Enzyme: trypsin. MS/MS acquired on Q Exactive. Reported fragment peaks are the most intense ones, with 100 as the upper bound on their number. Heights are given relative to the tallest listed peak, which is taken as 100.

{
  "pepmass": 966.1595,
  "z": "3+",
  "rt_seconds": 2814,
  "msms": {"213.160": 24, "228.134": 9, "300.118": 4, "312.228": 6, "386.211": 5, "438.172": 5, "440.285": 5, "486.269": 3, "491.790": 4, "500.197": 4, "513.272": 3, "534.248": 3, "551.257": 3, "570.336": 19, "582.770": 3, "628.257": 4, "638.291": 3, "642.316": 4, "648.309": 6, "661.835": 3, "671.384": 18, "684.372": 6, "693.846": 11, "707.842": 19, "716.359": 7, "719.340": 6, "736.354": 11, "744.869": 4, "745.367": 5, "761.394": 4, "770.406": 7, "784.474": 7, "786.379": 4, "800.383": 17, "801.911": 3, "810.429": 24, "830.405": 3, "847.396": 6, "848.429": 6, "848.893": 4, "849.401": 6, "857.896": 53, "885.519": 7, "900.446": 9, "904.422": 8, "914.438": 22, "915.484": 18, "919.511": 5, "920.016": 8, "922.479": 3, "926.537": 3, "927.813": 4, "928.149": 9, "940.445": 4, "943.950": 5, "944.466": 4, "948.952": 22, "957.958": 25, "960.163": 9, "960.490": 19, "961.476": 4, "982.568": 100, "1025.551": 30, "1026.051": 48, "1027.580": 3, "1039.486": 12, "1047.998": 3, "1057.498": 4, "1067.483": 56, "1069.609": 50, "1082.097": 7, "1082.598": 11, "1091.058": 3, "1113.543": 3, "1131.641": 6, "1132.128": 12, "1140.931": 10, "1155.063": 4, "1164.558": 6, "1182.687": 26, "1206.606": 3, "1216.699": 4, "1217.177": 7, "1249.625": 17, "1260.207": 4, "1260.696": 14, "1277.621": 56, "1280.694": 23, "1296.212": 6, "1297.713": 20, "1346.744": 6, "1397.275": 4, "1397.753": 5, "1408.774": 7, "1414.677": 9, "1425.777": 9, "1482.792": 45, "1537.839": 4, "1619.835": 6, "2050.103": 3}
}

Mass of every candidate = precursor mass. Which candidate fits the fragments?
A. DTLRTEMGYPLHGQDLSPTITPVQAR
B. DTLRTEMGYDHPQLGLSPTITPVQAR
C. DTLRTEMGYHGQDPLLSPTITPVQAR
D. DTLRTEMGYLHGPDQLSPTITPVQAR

Candidate A. The counts of b and y ions that match are 33 for A, 22 for B, 22 for C and 24 for D.

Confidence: 0.99
Fragment assignments: {"982.568": "y9", "1277.621": "b11", "1067.483": "b9", "857.896": "b15 2+", "1069.609": "y10", "1026.051": "y19 2+ isotope", "1482.792": "y14", "1025.551": "y19 2+", "1182.687": "y11", "957.958": "b17 2+", "810.429": "y15 2+", "1280.694": "y12-NH3", "948.952": "b17-H2O 2+", "914.438": "b16 2+", "1297.713": "y12", "707.842": "b12 2+", "960.490": "precursor-NH3 3+", "570.336": "y5", "671.384": "y6", "915.484": "y17 2+", "1249.625": "a11", "800.383": "b14 2+", "1039.486": "a9", "736.354": "b13 2+", "1425.777": "y13", "960.163": "precursor-H2O 3+", "228.134": "VQ internal", "1414.677": "b12", "928.149": "y25 3+ isotope", "904.422": "b8", "885.519": "y8", "716.359": "b6", "784.474": "y7", "847.396": "b7", "1619.835": "y15", "648.309": "PLHGQD internal", "849.401": "b15-H2O 2+ isotope", "438.172": "HGQD internal", "927.813": "y25 3+", "848.893": "b15-H2O 2+", "1155.063": "b21-H2O 2+", "491.790": "y9 2+", "2050.103": "y19", "534.248": "b9 2+", "486.269": "b4", "1091.058": "y20 2+", "1113.543": "b20 2+", "801.911": "y15-NH3 2+", "1047.998": "b19-H2O 2+", "582.770": "b10 2+"}